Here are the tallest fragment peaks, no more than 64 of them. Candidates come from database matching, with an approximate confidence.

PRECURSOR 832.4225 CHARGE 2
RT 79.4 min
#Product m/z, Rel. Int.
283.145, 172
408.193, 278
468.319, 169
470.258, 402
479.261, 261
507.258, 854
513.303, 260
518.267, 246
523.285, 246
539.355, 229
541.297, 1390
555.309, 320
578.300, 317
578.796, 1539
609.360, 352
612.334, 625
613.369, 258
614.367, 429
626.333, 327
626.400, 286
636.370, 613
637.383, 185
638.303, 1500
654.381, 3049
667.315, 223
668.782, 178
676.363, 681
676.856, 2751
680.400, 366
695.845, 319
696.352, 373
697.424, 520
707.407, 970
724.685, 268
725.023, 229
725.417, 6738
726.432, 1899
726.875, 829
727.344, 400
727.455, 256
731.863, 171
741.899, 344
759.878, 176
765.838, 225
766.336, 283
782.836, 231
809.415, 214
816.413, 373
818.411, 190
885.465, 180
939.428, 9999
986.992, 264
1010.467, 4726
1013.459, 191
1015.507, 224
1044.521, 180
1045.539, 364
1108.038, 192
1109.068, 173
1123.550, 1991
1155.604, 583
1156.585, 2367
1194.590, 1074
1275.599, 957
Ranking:
* VGEALALAPDSGGGFFR, 90%
Modifications: none; Molecular formula: C75H114N20O23; Mass error: -3.7 ppm; Explained intensity: 57%; Bond coverage: 5 of 16; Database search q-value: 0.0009
Fragment ions: 470.26 = b5+, 513.30 = a6+, 523.29 = b6-H2O+, 541.30 = b6+, 636.37 = b7-H2O+, 654.38 = b7+, 697.42 = a8+, 707.41 = b8-H2O+, 725.42 = b8+, 727.34 = y7+, 939.43 = y9+, 1010.47 = y10+, 1123.55 = y11+, 1194.59 = y12+

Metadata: Cleaved with trypsin. Note that the data were acquired on LTQ Orbitrap Velos with CID fragmentation.